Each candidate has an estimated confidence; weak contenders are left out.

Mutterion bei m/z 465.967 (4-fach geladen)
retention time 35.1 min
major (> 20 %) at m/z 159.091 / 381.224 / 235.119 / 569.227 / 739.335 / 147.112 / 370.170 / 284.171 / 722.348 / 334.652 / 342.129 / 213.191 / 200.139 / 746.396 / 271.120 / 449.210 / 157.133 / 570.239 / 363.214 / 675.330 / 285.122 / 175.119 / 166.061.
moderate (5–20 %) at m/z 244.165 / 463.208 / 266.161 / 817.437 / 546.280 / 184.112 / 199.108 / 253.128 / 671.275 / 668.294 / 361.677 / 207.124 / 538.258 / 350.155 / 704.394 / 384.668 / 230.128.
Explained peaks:
m/z 147.112: y1
m/z 159.091: immonium W
m/z 207.124: internal-PH-CO
m/z 235.119: internal-PH
m/z 266.161: y2-H2O
m/z 284.171: y2
m/z 285.122: b4²⁺
m/z 334.652: b5²⁺
m/z 342.129: internal-DPE
m/z 361.677: y6²⁺
m/z 363.214: y3-H2O
m/z 370.170: b6²⁺
m/z 381.224: y3
m/z 463.208: b7²⁺
m/z 569.227: b4
m/z 668.294: b5
m/z 675.330: b6-CH4SO
m/z 722.348: y6
m/z 739.335: b6
Ranking: {"HM(+15.99)FHVAWVDPEDPHK": "99%"}
PTMs: oxidation on M2
Molecular formula: C85H117N23O23S
Calculated monoisotopic mass: 1859.8413 Da
Source protein: Acetyl-CoA carboxylase 2 (ACACB, O00763)
Position in protein: 1843-1857
Stretches of unproven order: H1-H4, V8-D9, P10-D12

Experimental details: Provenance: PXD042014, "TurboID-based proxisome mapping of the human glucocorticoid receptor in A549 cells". Species: Homo sapiens. The sample: strain: A549; material: cells; extract: streptavidin pull-down of biotinylated proteins. The digesting enzyme was trypsin. The instrument in this experiment was Q Exactive HF; ions were fragmented by HCD.